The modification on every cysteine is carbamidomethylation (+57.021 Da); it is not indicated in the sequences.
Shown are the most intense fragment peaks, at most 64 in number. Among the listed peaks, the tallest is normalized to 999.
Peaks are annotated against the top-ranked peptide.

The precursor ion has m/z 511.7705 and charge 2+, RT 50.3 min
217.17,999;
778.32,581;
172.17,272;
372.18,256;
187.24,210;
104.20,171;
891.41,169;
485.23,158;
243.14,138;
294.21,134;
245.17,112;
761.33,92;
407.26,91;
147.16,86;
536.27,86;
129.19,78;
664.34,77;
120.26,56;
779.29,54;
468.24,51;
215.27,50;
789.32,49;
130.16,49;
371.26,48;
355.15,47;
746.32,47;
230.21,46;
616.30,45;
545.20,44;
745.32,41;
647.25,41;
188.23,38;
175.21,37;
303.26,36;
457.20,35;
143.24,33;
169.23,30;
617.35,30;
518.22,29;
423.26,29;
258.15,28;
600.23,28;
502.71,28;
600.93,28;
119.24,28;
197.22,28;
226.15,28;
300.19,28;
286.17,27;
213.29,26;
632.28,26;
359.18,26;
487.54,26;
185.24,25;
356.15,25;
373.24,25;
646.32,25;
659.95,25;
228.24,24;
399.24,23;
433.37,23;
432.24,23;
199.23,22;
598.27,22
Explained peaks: [(147.16, "y1+"), (294.21, "y2+"), (407.26, "y3+"), (536.27, "y4+"), (664.34, "y5+"), (778.32, "y6+"), (891.41, "y7+"), (245.17, "b2+"), (359.18, "b3+"), (616.30, "b5+"), (518.22, "y4-H2O+"), (646.32, "y5-H2O+"), (761.33, "y6-NH3+"), (598.27, "b5-H2O+"), (217.17, "a2+"), (779.29, "y6+ isotope")]
Sequence: MINQEIFK (confident)
Precursor error: -0.2 ppm
Bond coverage: 7 of 7
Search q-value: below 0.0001
Order not fixed by the main ion series: none

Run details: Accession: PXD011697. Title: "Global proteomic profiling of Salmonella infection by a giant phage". Sample origin: Salmonella phage SPN3US. Sample conditions: material: cells; medium: M9CA medium with glucose. The protein sample was treated with trypsin for digestion. Source instrument: Orbitrap Fusion Lumos. Fragment m/z values are accurate only to about 0.5.